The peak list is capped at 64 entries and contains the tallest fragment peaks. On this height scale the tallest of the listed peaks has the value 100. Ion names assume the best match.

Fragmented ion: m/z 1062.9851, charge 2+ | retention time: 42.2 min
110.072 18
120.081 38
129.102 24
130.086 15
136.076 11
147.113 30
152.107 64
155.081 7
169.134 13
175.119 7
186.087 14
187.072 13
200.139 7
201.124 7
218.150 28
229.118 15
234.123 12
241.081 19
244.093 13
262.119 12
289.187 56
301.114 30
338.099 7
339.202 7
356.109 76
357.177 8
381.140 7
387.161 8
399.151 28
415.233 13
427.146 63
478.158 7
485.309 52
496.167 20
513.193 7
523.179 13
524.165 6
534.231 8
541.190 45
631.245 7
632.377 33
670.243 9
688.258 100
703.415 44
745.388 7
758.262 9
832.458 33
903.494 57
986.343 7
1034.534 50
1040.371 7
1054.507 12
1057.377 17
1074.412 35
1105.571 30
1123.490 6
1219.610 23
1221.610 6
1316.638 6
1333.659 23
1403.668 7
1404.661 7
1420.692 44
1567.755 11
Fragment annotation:
y1	147.113
y2	218.150
y3	289.187
y4	485.309
y5	632.377
y6	703.415
y7	832.458
y8	903.494
y9	1034.534
y10	1105.571
y11	1219.610
y12	1333.659
y13	1420.692
y14	1567.755
y1-H2O	129.102
y1-NH3	130.086
y2-H2O	200.139
y2-NH3	201.124
y12-NH3	1316.638
y13-NH3	1403.668
b2-NH3	241.081
b3-NH3	356.109
b4-NH3	427.146
b5-NH3	541.190
b6-NH3	688.258
b10-NH3	1074.412
internal-AN	186.087
internal-DA	187.072
internal-NF-CO	234.123
internal-NF	262.119
internal-DAN	301.114
internal-K(cr)AA	339.202
internal-SNNA	387.161
internal-AFK(cr)	415.233
F immonium	120.081
y13-NH3 13C	1404.661
Candidates:
1) QEDANFSNNAMAEAFK(cr)AAK	confident
Mods: crotonylation on K16; Chemical formula: C91H137N25O32S; Error: -1.2 ppm; Share of listed intensity explained: 76%; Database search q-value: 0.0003; Source protein: Small ribosomal subunit protein bS1 (rpsA, P0AG69); Residues: 537-555; Observed mass: 2123.956 Da

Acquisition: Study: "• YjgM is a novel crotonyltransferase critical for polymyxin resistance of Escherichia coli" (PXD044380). In terms of species, the sample is from Escherichia coli. Recorded for this sample: material: whole-cell protein; genotype: wild type; extract: crotonyl-lysine peptide enrichment. Protein digestion was performed with trypsin. The peptide ions were fragmented by HCD; the mass spectrometer was Q Exactive.